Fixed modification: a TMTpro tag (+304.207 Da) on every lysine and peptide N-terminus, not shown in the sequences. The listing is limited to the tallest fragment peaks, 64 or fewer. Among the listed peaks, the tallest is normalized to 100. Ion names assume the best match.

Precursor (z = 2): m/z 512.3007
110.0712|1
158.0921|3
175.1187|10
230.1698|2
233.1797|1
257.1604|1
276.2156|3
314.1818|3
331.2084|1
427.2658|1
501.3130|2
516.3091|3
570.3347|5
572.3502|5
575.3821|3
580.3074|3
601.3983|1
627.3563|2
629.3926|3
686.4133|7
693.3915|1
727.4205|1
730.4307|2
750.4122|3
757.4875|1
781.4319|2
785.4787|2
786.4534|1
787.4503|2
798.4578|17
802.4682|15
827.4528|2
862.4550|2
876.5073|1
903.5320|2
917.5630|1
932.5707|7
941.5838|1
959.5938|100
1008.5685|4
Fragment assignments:
158.09,y1-17
175.12,y1
257.16,y2-17
314.18,y3-17
331.21,y3
427.27,y4-17
501.31,y5
516.31,b3-64
572.35,y6
580.31,b3
629.39,b4-64
686.41,b5-64
693.39,b4
750.41,b5
785.48,b6-64
Putative IDs:
#1 M(ox)AGIGVR (prob. 90%)
Modified residues: oxidation on M1
Elemental formula: C37[13C]7H79N11[15N]2O12S
Calculated mass: 1022.5867 Da
Error: +0.1 ppm
Intensity explained: 21%
Cleavages seen: 6 of 6
Protein match: Keratin, type I cytoskeletal 15 (Krt15, Q61414)
Location: 410-416
Species: Mus musculus

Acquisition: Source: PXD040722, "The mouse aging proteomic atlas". The sample was prepared from Mus musculus. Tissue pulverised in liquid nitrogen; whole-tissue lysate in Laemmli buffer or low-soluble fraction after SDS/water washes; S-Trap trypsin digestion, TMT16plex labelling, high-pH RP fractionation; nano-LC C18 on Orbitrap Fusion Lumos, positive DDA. Experimental condition: strain: C57BL/6J; genotype: wild type; mixed in run: ages 6, 15, 24 and 30 months. enzyme=trypsin. Source instrument: Orbitrap Fusion Lumos.